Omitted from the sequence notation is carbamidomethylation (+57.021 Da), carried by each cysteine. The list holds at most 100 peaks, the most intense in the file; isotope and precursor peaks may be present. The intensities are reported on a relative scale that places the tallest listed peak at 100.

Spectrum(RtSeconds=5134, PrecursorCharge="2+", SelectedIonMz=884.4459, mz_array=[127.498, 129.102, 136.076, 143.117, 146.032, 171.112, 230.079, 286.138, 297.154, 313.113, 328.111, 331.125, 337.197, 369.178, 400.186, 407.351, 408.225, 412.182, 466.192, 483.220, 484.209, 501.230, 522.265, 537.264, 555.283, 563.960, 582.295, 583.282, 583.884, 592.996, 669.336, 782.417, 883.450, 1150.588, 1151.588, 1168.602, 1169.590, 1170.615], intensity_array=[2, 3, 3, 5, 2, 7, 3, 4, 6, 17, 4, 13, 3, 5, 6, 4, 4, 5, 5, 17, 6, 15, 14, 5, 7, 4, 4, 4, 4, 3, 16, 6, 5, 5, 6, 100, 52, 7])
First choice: AVDNTVPSTTLFNFGGK
Probability: 99%
Mods: none
Calculated mass: 1766.8839 Da
Error: -3.8 ppm
Matched intensity: 67%
Bonds covered: 9 of 16
Source protein: Nucleoporin NUP1 (NUP1, P20676)
Position in protein: 395-411
Precursor neutral mass: 1766.877 Da
Residues the ladder does not order: A1-V2, P7-T10, F14-K17
Peaks accounted for: 129.102 -> y1-H2O | 143.117 -> a2 | 171.112 -> b2 | 230.079 -> int DN | 286.138 -> b3 | 313.113 -> int DNT-H2O | 331.125 -> int DNT | 400.186 -> b4 | 408.225 -> y4 | 483.220 -> b5-H2O | 484.209 -> b5-NH3 | 501.230 -> b5 | 522.265 -> y5 | 582.295 -> b6-H2O | 583.282 -> b6-NH3 | 669.336 -> y6 | 782.417 -> y7 | 1150.588 -> y11-H2O | 1151.588 -> y11-NH3 | 1168.602 -> y11

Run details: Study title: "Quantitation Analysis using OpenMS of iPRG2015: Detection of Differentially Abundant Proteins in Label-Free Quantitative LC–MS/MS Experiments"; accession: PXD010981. The biological material was derived from Saccharomyces cerevisiae. Experimental condition: strain: S288c (ATCC 204508); material: tryptic digest of whole cells with spiked-in protein digests; spike-in mixture: sample 1. The sample was digested using trypsin. Fragmentation was carried out by HCD, with Q Exactive as the instrument.